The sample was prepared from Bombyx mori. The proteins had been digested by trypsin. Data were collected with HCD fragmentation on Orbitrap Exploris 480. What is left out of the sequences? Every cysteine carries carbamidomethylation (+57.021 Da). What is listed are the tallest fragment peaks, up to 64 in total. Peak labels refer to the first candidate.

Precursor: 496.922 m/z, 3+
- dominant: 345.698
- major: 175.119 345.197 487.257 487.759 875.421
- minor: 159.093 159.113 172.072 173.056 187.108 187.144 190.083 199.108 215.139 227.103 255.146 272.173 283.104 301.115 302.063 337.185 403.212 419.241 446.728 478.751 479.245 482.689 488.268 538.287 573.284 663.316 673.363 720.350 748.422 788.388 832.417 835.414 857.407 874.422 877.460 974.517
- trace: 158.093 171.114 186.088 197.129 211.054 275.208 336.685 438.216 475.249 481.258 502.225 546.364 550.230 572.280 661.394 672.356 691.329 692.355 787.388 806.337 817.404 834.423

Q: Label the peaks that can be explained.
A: {"173.056": "b2", "275.208": "y2", "283.104": "b3-H2O", "301.115": "b3", "479.245": "y9-NH3++", "487.759": "y9++", "538.287": "y10++", "546.364": "y5", "661.394": "y6", "663.316": "b13-NH3++", "748.422": "y7", "877.460": "y8", "974.517": "y9"}

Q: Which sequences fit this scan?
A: DGQITPESDASLKK
ID confidence: confident, 99%

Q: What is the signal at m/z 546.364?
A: m/z 546.364 represents y5, namely the last 5 residues (ASLKK), charge 1+.